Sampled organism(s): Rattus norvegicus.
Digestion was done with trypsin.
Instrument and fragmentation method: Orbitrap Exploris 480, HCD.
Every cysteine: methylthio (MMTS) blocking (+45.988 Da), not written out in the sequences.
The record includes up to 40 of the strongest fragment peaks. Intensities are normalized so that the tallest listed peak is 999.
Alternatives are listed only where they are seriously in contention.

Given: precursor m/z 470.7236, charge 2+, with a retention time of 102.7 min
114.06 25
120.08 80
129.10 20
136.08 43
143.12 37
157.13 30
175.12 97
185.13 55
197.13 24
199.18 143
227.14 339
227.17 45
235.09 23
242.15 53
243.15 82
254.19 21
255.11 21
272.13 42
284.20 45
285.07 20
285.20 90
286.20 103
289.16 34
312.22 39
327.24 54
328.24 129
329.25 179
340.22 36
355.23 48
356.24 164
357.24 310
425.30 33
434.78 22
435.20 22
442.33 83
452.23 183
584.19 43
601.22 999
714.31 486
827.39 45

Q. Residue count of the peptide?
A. It contains 7 residues.

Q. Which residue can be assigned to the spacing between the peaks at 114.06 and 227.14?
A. A residue mass of 113.08, that of leucine or isoleucine (L/I), matches the observed gap of 113.08.

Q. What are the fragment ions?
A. b_1+ at 114.06, immonium Y at 136.08, y_1+ at 175.12, int. LL-CO at 199.18, b_2+ at 227.14, int. LL at 227.17, y_2-NH3+ at 272.13, y_2+ at 289.16, b_3+ at 340.22, y_3-NH3+ at 435.20, y_3+ at 452.23, y_4-NH3+ at 584.19, y_4+ at 601.22, y_5+ at 714.31, y_6+ at 827.39

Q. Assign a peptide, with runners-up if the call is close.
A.
1. (+42.01)-ALLCYNR [99%]

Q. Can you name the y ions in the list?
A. y1, y2, y3, y4, y5 and y6.

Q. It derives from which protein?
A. Cysteine and histidine-rich domain-containing protein 1 (Chordc1, D4A4T9), residues 2 to 8.

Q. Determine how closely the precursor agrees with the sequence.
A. With a calculated m/z of 470.7226, the error comes to +2.1 ppm.

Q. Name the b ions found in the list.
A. b1, b2 and b3.